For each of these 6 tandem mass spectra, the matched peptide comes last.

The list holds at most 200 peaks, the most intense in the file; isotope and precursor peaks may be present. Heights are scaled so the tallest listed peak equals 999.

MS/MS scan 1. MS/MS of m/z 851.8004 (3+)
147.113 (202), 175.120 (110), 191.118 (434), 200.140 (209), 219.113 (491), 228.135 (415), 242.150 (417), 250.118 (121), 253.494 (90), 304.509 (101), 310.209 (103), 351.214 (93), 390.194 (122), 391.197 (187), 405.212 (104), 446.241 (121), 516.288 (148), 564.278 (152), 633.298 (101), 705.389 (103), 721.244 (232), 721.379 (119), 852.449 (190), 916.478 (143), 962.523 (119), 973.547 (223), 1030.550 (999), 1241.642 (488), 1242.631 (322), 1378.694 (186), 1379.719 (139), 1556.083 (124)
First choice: FALNYLQLLVHPNPPSVLFGADK, probability 90%
Calculated mass: 2552.3791 Da
Matched intensity: 58%
Bonds covered: 8 of 22
Residues whose order the peaks leave open: F1-A2, L3-N4, Y5-V10, P14-F19, G20-D22
Fragment ions: y(1) at 147.113; a(2) at 191.118; b(2) at 219.113; int. LQ at 242.150; y(4) at 390.194; int. LNY at 391.197; int. YLQ at 405.212; b(4) at 446.241; y(11)-17^2 at 564.278; b(12)^2 at 705.389; y(9)-17 at 916.478; y(10) at 1030.550; y(12) at 1241.642; y(13) at 1378.694

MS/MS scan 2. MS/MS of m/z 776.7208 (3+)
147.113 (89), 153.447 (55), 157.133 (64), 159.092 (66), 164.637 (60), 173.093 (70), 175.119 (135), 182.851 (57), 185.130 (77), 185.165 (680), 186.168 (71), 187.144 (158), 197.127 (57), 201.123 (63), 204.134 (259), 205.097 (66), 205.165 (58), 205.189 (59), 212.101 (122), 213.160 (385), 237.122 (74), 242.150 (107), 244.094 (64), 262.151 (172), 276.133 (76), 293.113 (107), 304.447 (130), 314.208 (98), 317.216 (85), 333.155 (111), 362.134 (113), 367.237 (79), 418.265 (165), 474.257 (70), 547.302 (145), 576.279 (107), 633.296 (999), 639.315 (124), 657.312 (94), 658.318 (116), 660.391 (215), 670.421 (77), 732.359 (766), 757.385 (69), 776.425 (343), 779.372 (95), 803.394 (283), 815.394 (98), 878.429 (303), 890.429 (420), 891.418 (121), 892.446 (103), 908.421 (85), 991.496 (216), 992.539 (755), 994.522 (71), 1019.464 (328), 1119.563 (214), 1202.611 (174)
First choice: NIRYLSYPYGNPQSAGRDTR, probability 90%
Calculated mass: 2327.1407 Da
Matched intensity: 11%
Bonds covered: 5 of 19
Residues whose order the peaks leave open: N1-Y4, S6-P12, Q13-G16, R17-T19
Fragment ions: y(1) at 175.119; b(4) at 547.302; y(6)-17 at 658.318; b(5) at 660.391; y(8) at 890.429; b(16)^2 at 891.418

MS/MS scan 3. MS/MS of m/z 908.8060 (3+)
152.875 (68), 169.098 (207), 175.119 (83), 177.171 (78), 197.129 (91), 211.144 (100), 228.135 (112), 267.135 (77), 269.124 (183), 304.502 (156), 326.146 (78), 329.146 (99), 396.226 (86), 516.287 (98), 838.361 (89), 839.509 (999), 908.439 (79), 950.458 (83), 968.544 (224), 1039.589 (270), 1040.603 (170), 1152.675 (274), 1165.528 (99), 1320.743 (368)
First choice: M(+15.99)EYDGILIAGGPGNPALAEPLIQNVR, probability 90%
Calculated mass: 2723.3953 Da
Matched intensity: 73%
Bonds covered: 8 of 25
Residues whose order the peaks leave open: M1-L7, I8-N14, P15-A16, P20-I22, Q23-V25
Fragment ions: int. PA at 169.098; y(1) at 175.119; int. PL at 211.144; int. PGN at 269.124; int. GPGN at 326.146; int. NPAL at 396.226; y(4) at 516.287; b(7) at 838.361; y(7) at 839.509; y(8) at 968.544; y(9) at 1039.589; y(10) at 1152.675; y(12) at 1320.743

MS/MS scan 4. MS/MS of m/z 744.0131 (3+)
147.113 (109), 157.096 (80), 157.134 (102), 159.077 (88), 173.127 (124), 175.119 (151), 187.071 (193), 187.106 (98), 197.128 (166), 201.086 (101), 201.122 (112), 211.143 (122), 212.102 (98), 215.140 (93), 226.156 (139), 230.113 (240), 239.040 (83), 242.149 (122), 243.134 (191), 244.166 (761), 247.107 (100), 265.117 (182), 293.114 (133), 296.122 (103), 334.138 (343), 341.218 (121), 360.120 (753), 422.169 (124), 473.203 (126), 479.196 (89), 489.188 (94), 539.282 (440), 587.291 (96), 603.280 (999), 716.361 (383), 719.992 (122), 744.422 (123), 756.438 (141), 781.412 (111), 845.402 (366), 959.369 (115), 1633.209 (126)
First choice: EYFGEFGEIEAIELPM(+15.99)DPK, probability 90%
Calculated mass: 2229.0188 Da
Matched intensity: 62%
Bonds covered: 7 of 18
Residues whose order the peaks leave open: E1-Y2, F3-E8, I9-I12, P15-D17
Fragment ions: y(1) at 147.113; y(2)-18 at 226.156; y(2) at 244.166; a(2) at 265.117; b(2) at 293.114; int. FGE at 334.138; int. PM(+15.99)D at 360.120; b(3)-18 at 422.169; int. LPM(+15.99)D at 473.203; b(4)-18 at 479.196; y(5)-64 at 539.282; y(5) at 603.280; y(6) at 716.361; y(7)-64 at 781.412; y(7) at 845.402; b(8) at 959.369

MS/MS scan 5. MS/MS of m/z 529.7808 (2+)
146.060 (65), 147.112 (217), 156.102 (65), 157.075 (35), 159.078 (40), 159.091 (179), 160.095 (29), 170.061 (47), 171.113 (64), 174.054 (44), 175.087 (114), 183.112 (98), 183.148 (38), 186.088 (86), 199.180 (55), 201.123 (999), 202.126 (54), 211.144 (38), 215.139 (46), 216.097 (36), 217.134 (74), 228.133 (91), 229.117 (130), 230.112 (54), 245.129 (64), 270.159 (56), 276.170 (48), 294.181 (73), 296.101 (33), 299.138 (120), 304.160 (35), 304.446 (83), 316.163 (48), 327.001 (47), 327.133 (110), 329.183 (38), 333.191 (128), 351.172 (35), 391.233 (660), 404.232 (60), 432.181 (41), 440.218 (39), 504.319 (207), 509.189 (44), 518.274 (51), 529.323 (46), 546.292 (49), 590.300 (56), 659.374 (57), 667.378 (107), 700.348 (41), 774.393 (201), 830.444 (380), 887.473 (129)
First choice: DIYYLPFK, probability 99%
Calculated mass: 1057.5484 Da
Matched intensity: 58%
Bonds covered: 6 of 7
Residues whose order the peaks leave open: D1-I2
Fragment ions: y(1) at 147.112; int. LP-28 at 183.148; a(2) at 201.123; a(2) 13C at 202.126; int. LP at 211.144; int. PF-28 at 217.134; b(2) at 229.117; int. PF at 245.129; y(2)-18 at 276.170; y(2) at 294.181; int. YY-28 at 299.138; int. YY at 327.133; y(3) at 391.233; int. IYY at 440.218; y(4) at 504.319; y(5) at 667.378; y(6) at 830.444

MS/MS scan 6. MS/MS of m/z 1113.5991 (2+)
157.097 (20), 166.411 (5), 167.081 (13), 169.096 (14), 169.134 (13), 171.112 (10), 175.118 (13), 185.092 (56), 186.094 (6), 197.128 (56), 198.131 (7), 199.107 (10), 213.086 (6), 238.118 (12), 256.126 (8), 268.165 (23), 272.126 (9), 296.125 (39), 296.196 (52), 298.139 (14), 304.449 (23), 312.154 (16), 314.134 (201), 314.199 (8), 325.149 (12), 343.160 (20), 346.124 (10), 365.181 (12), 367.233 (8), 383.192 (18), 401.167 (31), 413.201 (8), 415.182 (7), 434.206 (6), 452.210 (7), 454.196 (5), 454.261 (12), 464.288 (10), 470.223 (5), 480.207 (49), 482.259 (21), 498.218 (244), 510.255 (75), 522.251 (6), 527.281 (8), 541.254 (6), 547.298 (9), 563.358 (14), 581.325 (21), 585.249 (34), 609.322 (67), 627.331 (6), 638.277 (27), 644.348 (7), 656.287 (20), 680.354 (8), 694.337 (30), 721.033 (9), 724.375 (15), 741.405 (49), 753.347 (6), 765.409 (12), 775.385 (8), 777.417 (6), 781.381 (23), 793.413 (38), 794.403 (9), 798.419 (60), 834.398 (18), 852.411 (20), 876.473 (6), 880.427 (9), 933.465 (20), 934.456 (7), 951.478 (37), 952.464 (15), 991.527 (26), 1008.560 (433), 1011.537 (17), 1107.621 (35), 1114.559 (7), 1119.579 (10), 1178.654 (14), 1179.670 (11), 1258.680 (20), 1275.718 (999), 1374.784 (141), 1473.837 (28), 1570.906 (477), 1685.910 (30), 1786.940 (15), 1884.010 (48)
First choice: ASPSPTDPVVPAVPIGPPPAGFR, probability 99%
Calculated mass: 2225.1845 Da
Matched intensity: 89%
Bonds covered: 15 of 22
Residues whose order the peaks leave open: A1-P3, P5-T6, P14-I15, P19-F22
Fragment ions: int. SP-28 at 157.097; int. SP-18 at 167.081; int. PA at 169.096; int. PV-28 at 169.134; int. AV at 171.112; y(1) at 175.118; int. SP at 185.092; int. SP 13C at 186.094; int. PV at 197.128; int. PV 13C at 198.131; int. PT at 199.107; int. DP at 213.086; b(3)-18 at 238.118; b(3) at 256.126; int. VPA at 268.165; int. SPS at 272.126; int. PTD-18 at 296.125; int. PVV at 296.196; int. DPV at 312.154; int. PTD at 314.134; b(4)-18 at 325.149; b(4) at 343.160; int. VVPA at 367.233; int. PSPT at 383.192; int. SPTD at 401.167; int. TDPV at 413.201; int. PVVPA at 464.288; int. PSPTD at 498.218; int. PTDPV at 510.255; b(6) at 541.254; y(5) at 547.298; int. PVVPAV at 563.358; y(12)-17^2 at 581.325; int. PTDPVV at 609.322; y(6)-17 at 627.331; b(7)-18 at 638.277; y(6) at 644.348; b(7) at 656.287; y(7)-17 at 724.375; y(7) at 741.405; b(8) at 753.347; y(8)-17 at 781.381; y(8) at 798.419; b(9)-18 at 834.398; b(9) at 852.411; b(10)-18 at 933.465; b(10) at 951.478; y(10)-17 at 991.527; y(10) at 1008.560; y(11) at 1107.621; b(12) at 1119.579; y(12) at 1178.654; y(13)-17 at 1258.680; y(13) at 1275.718; y(14) at 1374.784; y(15) at 1473.837; y(16) at 1570.906; y(17) at 1685.910; y(19) at 1884.010

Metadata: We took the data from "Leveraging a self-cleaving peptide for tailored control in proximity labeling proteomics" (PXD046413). Biological source: Homo sapiens. Digestion was done with trypsin. The data come from Q Exactive HF. Where isotope peaks gave a fragment's charge, it was converted to its singly charged m/z.